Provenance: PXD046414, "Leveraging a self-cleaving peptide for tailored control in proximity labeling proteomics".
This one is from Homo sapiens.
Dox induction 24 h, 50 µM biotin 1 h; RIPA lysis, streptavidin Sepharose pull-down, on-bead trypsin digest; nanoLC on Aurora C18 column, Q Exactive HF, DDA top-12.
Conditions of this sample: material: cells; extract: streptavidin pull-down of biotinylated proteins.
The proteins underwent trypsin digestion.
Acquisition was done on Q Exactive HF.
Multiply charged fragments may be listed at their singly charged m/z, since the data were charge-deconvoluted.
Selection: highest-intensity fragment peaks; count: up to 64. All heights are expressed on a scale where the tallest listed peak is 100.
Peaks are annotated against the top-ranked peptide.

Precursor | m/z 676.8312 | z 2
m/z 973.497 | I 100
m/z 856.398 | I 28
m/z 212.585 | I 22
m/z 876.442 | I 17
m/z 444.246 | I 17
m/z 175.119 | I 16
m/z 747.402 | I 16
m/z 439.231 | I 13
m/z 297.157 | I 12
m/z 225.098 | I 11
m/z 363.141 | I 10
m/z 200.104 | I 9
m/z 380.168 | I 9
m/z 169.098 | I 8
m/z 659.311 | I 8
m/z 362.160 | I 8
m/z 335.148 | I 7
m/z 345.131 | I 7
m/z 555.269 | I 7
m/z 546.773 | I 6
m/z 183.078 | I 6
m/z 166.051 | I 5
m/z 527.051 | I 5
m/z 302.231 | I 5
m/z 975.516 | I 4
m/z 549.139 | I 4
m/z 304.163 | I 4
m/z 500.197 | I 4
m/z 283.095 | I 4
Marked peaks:
- 175.12: y1 +R
- 747.40: y7
- 876.44: y8 +E
- 973.50: y9 +P
- 380.17: b3 +QNH
- 546.77: y10-H2O 2+
- 225.10: b2-H2O
- 362.16: b3-H2O
- 363.14: b3-NH3
- 500.20: int PESGE
Likeliest peptide: QNHPESGEVTVR [90%]
PTMs: none | Molecular formula: C55H89N19O21 | Precursor error: -0.1 ppm | Protein: Histone acetyltransferase p300 (EP300, Q09472) | Location: 1313-1324